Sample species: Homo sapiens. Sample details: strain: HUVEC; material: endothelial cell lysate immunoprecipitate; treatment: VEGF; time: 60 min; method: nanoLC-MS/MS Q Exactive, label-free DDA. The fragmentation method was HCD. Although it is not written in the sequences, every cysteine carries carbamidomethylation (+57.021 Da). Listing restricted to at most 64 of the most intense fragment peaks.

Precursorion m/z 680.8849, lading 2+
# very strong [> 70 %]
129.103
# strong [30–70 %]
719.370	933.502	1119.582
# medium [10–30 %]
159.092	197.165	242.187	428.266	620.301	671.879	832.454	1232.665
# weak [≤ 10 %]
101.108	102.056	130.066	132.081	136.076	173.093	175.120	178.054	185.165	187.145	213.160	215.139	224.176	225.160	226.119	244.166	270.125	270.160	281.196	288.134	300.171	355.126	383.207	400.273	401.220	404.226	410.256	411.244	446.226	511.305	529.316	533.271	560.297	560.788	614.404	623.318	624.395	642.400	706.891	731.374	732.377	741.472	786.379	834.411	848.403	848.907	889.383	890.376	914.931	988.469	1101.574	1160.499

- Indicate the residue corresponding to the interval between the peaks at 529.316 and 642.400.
  The two peaks differ by 113.084; this matches leucine or isoleucine (L/I), residue mass 113.084.

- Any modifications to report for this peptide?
  Negative.

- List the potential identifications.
  KLWTLVSEQTR (99%)

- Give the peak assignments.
  101.108	a1
102.056	imm E
159.092	imm W
175.120	y1
185.165	LV-CO internal
187.145	TL-CO internal
213.160	LV internal
215.139	TL internal
224.176	b2-H2O
225.160	b2-NH3
242.187	b2
270.125	WT-H2O internal
288.134	WT internal
300.171	LW internal
383.207	LWT-H2O internal
400.273	a3
401.220	LWT internal
404.226	y3
410.256	b3-H2O
411.244	b3-NH3
428.266	b3
511.305	b4-H2O
529.316	b4
533.271	y4
560.297	y9^2
614.404	a5
620.301	y5
642.400	b5
671.879	precursor-H2O^2
719.370	y6
741.472	b6
832.454	y7
933.502	y8
1101.574	y9-H2O
1119.582	y9
1232.665	y10

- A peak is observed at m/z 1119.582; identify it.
  Ion: y9. m/z: 1119.582. Corresponds to the last 9 residues (WTLVSEQTR), charge 1+.